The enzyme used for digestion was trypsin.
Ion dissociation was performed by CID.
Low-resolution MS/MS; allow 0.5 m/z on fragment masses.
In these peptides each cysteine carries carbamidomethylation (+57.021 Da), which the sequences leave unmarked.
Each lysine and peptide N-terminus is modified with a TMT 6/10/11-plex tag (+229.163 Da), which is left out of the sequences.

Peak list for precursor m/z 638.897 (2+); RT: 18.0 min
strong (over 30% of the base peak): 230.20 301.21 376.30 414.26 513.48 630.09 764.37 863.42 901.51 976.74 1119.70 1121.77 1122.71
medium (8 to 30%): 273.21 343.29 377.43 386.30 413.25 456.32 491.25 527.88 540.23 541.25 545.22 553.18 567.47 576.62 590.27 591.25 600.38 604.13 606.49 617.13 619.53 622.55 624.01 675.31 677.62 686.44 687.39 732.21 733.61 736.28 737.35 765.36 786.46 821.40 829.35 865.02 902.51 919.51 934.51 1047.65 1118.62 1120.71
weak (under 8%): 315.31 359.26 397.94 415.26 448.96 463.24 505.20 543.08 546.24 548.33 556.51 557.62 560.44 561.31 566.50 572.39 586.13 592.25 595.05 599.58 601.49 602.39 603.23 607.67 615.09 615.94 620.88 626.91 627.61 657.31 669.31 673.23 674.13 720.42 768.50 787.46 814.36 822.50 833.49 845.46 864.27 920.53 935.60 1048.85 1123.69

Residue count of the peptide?
8 amino acid residues.

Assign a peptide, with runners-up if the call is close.
AIVSSVDK
Estimated probability: 99%

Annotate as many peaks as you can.
y(1) (376.30), b(7) (901.51), precursor-H2O^2+ (630.09), b(3) (513.48), y(6) (863.42), y(5) (764.37), b(2) (414.26), b(1) (301.21), y(7) (976.74), y(4) (677.62), b(7) M+1 (902.51), y(2) (491.25), y(3) (590.27), b(4) (600.38), y(1) M+1 (377.43), a(1) (273.21), a(2) (386.30), y(5) M+1 (765.36), b(6) (786.46), b(6)-H2O (768.50), y(6) M+1 (864.27), b(2) M+1 (415.26), b(5)-H2O (669.31), b(4) M+1 (601.49), y(6)-H2O (845.46), y(1)-NH3 (359.26)